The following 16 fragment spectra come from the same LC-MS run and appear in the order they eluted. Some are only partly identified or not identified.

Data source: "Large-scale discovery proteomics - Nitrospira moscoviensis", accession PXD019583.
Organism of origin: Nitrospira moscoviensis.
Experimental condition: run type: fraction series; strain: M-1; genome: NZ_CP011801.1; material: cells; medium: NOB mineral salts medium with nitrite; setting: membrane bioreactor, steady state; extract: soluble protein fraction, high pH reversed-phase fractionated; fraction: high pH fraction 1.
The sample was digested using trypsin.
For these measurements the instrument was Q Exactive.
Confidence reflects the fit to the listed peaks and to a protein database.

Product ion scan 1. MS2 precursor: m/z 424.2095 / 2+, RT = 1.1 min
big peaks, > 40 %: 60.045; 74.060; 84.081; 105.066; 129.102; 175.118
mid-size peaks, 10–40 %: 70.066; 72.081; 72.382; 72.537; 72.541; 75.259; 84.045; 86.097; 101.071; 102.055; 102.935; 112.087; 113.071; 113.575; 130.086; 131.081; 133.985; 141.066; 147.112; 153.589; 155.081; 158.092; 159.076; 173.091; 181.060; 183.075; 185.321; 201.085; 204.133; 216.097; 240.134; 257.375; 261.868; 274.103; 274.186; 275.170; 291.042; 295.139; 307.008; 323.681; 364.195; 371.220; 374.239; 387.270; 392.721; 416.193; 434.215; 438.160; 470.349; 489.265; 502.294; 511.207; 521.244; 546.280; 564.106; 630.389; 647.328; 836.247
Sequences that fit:
#1 EATGDVAGK, firm, 99%
Assigned peaks: y1 at 147.11; y2 at 204.13; y3 at 275.17; y4 at 374.24; y5 at 489.27; y6 at 546.28; y7 at 647.33; b2 at 201.09; y1-18 at 129.10; y1-17 at 130.09; b2-18 at 183.08; a1 at 102.06; a2 at 173.09; imm(V) at 72.08; imm(T) at 74.06; imm(E-18) at 84.05; imm(K-17) at 84.08

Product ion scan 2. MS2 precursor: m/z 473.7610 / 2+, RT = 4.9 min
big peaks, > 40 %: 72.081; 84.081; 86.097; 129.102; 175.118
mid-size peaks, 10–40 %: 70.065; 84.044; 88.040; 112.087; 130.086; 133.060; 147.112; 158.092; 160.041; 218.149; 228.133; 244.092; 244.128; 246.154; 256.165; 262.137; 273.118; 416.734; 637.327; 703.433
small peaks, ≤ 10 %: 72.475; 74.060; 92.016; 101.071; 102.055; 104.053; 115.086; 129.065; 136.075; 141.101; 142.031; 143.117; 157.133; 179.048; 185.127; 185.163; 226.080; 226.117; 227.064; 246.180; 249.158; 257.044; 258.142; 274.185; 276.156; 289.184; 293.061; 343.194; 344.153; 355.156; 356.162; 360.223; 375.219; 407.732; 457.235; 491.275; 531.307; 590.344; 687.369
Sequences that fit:
#1 DQLVDKTK, fair, 70%
Assigned peaks: y1 at 147.11; y4 at 491.28; y5 at 590.34; y6 at 703.43; b2 at 244.09; y1-18 at 129.10; y1-17 at 130.09; y7-17(2+) at 407.73; b2-18 at 226.08; b2-17 at 227.06; a1 at 88.04; VDK internal at 343.19; imm(V) at 72.08; imm(T) at 74.06; imm(Q-17) at 84.04; imm(K-17) at 84.08; imm(L/I) at 86.10; imm(Q) at 101.07

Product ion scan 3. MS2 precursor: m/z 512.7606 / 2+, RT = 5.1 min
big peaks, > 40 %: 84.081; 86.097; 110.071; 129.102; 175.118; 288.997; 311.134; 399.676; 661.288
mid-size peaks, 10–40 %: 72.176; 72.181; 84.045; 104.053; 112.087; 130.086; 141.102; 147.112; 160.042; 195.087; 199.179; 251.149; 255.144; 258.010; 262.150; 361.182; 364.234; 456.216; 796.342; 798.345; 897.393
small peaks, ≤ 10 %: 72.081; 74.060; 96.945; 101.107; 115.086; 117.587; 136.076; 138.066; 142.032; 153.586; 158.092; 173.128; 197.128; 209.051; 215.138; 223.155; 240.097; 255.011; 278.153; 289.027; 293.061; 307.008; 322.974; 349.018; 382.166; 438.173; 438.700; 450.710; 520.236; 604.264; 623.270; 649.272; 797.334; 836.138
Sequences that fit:
#1 ILHGQDADR, good, 95%
Assigned peaks: y1 at 175.12; y3 at 361.18; y5 at 604.26; y6 at 661.29; y7 at 798.35; y7(2+) at 399.68; y8(2+) at 456.22; b3 at 364.23; y1-17 at 158.09; a2 at 199.18; HGQD internal at 438.17; imm(Q-17) at 84.05; imm(L/I) at 86.10; imm(H) at 110.07; imm(R-17) at 112.09

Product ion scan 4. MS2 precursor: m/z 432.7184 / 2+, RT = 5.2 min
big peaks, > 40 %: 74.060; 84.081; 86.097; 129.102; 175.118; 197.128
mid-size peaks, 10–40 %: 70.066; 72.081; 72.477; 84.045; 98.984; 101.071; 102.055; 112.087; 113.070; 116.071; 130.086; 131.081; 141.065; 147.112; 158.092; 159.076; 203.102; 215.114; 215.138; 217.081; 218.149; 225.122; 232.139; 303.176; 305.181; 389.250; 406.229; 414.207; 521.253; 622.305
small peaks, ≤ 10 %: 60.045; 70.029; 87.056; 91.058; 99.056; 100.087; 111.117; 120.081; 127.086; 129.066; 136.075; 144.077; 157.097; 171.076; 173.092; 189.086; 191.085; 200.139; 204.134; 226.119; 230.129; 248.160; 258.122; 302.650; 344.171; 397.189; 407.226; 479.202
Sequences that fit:
#1 ELTDTSAK, firm, 98%
Assigned peaks: y1 at 147.11; y2 at 218.15; y3 at 305.18; y4 at 406.23; y5 at 521.25; y6 at 622.31; y1-18 at 129.10; y1-17 at 130.09; y2-18 at 200.14; y6-18(2+) at 302.65; b2-18 at 225.12; a1 at 102.06; a2 at 215.14; imm(S) at 60.05; imm(T) at 74.06; imm(E-18) at 84.05; imm(K-17) at 84.08; imm(L/I) at 86.10

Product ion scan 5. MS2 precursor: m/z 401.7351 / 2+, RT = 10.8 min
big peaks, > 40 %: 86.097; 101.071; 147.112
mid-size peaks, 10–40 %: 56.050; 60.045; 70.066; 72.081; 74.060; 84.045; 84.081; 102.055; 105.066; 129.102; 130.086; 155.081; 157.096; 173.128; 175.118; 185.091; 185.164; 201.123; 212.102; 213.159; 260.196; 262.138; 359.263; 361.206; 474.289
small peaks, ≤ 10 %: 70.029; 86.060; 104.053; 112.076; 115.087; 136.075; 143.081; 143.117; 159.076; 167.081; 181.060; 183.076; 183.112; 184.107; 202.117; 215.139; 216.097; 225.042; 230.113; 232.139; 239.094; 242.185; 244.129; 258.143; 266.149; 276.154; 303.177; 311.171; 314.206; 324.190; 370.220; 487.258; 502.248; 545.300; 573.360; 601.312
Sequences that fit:
#1 QSLVIDK, tentative, 45%
Assigned peaks: y1 at 147.11; y2 at 262.14; y4 at 474.29; b2 at 216.10; y1-18 at 129.10; y1-17 at 130.09; y2-18 at 244.13; b3-18 at 311.17; a1 at 101.07; imm(S) at 60.05; imm(V) at 72.08; imm(Q-17) at 84.05; imm(K-17) at 84.08; imm(L/I) at 86.10

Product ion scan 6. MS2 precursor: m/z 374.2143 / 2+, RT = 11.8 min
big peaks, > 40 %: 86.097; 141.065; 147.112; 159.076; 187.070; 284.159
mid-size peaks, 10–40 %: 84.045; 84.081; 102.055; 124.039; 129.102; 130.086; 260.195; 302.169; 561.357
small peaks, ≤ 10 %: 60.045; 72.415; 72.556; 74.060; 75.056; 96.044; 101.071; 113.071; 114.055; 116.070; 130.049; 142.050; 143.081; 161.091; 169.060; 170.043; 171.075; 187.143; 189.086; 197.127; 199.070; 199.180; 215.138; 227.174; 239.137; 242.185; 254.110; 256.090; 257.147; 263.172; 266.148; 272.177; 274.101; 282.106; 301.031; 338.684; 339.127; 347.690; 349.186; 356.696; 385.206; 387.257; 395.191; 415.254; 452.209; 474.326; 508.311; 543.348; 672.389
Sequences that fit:
#1 GESTLLK, speculative, 35%
Assigned peaks: y1 at 147.11; y2 at 260.20; y4 at 474.33; y5 at 561.36; b2 at 187.07; b3 at 274.10; y1-18 at 129.10; y1-17 at 130.09; y2-18 at 242.19; y5-18 at 543.35; y5-18(2+) at 272.18; y6-18 at 672.39; b2-18 at 169.06; b3-18 at 256.09; a2 at 159.08; ST-28 internal at 161.09; ST-18 internal at 171.08; TL-28 internal at 187.14; ST internal at 189.09; TL-18 internal at 197.13; LL-28 internal at 199.18; TL internal at 215.14; LL internal at 227.17; STL-18 internal at 284.16; STL internal at 302.17; STLL internal at 415.25; imm(S) at 60.05; imm(T) at 74.06; imm(E-18) at 84.05; imm(K-17) at 84.08; imm(L/I) at 86.10; imm(E) at 102.06

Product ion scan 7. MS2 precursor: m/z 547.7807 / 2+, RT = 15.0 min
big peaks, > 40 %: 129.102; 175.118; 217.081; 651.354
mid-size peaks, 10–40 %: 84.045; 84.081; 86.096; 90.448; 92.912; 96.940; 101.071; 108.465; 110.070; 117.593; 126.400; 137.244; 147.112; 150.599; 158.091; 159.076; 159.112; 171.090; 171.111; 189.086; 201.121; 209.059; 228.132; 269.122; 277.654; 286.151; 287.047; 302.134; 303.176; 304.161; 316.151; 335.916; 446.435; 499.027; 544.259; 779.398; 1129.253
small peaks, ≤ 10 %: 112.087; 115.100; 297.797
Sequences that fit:
#1 SEVQPHLER, fair, 75%
Assigned peaks: y1 at 175.12; y2 at 304.16; y4(2+) at 277.65; y5 at 651.35; b2 at 217.08; b3 at 316.15; y1-17 at 158.09; y2-18 at 286.15; a2 at 189.09; VQ internal at 228.13; imm(E-18) at 84.05; imm(L/I) at 86.10; imm(Q) at 101.07; imm(H) at 110.07; imm(R-17) at 112.09

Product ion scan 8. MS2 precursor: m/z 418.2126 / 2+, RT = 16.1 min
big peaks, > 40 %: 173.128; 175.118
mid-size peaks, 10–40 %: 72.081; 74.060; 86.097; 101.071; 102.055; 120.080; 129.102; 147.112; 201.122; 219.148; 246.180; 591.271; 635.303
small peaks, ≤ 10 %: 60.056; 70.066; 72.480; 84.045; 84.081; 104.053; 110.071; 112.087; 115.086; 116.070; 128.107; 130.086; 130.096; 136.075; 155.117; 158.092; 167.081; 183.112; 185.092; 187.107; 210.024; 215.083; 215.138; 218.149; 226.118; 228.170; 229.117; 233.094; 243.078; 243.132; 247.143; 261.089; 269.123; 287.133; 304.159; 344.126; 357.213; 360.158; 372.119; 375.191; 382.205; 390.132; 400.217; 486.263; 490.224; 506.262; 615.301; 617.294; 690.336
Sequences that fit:
#1 TVEMEVK, fair, 80%
Assigned peaks: y1 at 147.11; y2 at 246.18; y4 at 506.26; y5 at 635.30; b2 at 201.12; y1-18 at 129.10; y1-17 at 130.09; y2-18 at 228.17; y3-18 at 357.21; y5-18 at 617.29; b2-18 at 183.11; a1 at 74.06; a2 at 173.13; VEM internal at 360.16; EME-18 internal at 372.12; EME internal at 390.13; imm(V) at 72.08; imm(E-18) at 84.05; imm(K-17) at 84.08; imm(E) at 102.06; imm(M) at 104.05

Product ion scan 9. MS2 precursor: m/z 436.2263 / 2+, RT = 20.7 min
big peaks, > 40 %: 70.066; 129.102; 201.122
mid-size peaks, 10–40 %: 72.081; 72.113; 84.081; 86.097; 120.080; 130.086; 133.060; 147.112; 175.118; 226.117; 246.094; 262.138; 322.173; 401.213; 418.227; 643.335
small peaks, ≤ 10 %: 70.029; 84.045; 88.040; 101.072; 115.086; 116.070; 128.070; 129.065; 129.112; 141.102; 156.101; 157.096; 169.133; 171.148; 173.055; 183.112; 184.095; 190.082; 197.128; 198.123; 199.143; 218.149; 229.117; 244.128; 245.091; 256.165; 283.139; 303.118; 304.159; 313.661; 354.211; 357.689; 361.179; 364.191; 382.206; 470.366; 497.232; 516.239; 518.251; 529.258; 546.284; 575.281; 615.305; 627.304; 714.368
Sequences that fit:
#1 DLPQGVDK, fair, 75%
Assigned peaks: y1 at 147.11; y2 at 262.14; y4 at 418.23; y5 at 546.28; y6 at 643.34; y6(2+) at 322.17; b2 at 229.12; y1-18 at 129.10; y1-17 at 130.09; y2-18 at 244.13; y5-17 at 529.26; y6-17(2+) at 313.66; a1 at 88.04; a2 at 201.12; PQ-28 internal at 198.12; PQ internal at 226.12; PQG internal at 283.14; PQGV internal at 382.21; PQGVD internal at 497.23; imm(P) at 70.07; imm(V) at 72.08; imm(Q-17) at 84.05; imm(K-17) at 84.08; imm(L/I) at 86.10; imm(Q) at 101.07
Probably co-isolated: GVVVDPER, 2+, precursor 435.74. Ions: b2 at 157.10; y1 at 175.12; b3 at 256.17; y2 at 304.16; y3 at 401.21; y4 at 516.24; y5 at 615.31

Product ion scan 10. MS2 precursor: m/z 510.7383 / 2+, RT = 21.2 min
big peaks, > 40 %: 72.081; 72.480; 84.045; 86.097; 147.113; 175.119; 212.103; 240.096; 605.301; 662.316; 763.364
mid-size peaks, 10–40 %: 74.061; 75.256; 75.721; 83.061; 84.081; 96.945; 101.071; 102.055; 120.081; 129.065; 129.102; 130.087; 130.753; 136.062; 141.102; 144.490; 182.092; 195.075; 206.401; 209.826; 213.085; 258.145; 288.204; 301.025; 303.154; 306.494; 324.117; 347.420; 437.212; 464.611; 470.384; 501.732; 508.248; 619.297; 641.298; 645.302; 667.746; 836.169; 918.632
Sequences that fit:
#1 QETGPAFDR, firm, 98%
Assigned peaks: y1 at 175.12; y3 at 437.21; y4 at 508.25; y5 at 605.30; y5(2+) at 303.15; y6 at 662.32; y7 at 763.36; y6-17 at 645.30; b2-18 at 240.10; a1 at 101.07; p-18(2+) at 501.73; imm(T) at 74.06; imm(E-18) at 84.05; imm(E) at 102.06; imm(F) at 120.08

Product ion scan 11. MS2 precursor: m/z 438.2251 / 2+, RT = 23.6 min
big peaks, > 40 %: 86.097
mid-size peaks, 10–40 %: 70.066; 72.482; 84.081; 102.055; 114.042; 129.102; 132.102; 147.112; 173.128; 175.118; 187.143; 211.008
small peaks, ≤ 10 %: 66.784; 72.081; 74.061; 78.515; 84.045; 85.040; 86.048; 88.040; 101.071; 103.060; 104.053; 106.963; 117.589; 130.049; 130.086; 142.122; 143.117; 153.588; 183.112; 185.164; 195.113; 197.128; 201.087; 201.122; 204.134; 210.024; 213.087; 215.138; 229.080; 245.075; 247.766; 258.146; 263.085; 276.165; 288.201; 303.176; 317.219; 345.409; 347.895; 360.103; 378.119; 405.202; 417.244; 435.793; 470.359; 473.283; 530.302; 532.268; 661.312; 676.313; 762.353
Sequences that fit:
#1 LTEDELR, tentative, 45%
#2 LTEDEIR, tentative, 45%
Assigned peaks (top candidate): y1 at 175.12; y2 at 288.20; y3 at 417.24; y4 at 532.27; y5 at 661.31; y6 at 762.35; b2 at 215.14; b2-18 at 197.13; a2 at 187.14; imm(T) at 74.06; imm(E-18) at 84.05; imm(L/I) at 86.10; imm(D) at 88.04; imm(E) at 102.06; imm(E)+i at 103.06

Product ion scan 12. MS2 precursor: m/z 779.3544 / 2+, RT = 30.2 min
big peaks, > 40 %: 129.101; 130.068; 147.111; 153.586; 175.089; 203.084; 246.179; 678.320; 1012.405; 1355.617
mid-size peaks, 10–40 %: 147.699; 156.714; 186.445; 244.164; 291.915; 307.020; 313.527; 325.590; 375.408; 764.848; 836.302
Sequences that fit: unassigned

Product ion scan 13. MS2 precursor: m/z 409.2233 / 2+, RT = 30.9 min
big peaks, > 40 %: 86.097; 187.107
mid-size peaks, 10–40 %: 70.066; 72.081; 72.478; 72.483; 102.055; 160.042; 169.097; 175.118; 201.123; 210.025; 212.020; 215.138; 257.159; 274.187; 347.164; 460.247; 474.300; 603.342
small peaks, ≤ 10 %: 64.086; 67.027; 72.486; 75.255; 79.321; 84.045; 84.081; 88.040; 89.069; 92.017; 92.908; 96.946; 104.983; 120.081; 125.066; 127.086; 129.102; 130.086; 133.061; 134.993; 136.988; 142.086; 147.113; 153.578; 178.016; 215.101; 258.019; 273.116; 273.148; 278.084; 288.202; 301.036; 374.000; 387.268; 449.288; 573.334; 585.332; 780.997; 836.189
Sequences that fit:
#1 DVESIVR, good, 85%
Assigned peaks: y1 at 175.12; y2 at 274.19; y3 at 387.27; y4 at 474.30; y5 at 603.34; b2 at 215.10; y2-17 at 257.16; y5-18 at 585.33; a1 at 88.04; a2 at 187.11; SI internal at 201.12; imm(V) at 72.08; imm(E-18) at 84.05; imm(L/I) at 86.10; imm(E) at 102.06

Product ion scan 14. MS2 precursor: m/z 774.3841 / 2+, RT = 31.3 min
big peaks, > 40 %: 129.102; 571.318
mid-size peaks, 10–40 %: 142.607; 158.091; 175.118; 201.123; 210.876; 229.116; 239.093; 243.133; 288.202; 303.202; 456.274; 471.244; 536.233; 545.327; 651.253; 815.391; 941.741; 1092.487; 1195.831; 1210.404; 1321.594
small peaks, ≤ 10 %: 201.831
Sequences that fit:
#1 VEKVNYEDPEVAR, good, 85%
Assigned peaks: y1 at 175.12; y5 at 571.32; y7 at 815.39; y9 at 1092.49; b2 at 229.12; b4 at 456.27; y1-17 at 158.09; a2 at 201.12

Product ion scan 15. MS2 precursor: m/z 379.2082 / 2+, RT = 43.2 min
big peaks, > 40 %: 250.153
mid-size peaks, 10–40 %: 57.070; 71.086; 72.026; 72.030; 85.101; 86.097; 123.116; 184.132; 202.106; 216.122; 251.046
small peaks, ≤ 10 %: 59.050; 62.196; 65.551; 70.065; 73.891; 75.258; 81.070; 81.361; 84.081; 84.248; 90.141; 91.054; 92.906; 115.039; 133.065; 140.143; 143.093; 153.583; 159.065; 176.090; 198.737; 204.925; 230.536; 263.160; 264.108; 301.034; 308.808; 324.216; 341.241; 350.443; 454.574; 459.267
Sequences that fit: unassigned

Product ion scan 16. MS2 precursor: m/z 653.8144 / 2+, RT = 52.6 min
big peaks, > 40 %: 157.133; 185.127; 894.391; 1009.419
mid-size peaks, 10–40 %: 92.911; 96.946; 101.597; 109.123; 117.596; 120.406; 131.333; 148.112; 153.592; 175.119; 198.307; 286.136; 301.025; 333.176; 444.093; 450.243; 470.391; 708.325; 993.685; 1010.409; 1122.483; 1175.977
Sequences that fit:
#1 AILDGEEEGFAR, firm, 99%
Assigned peaks: y1 at 175.12; y4 at 450.24; y6 at 708.33; y8 at 894.39; y9 at 1009.42; b2 at 185.13; a2 at 157.13; LDG internal at 286.14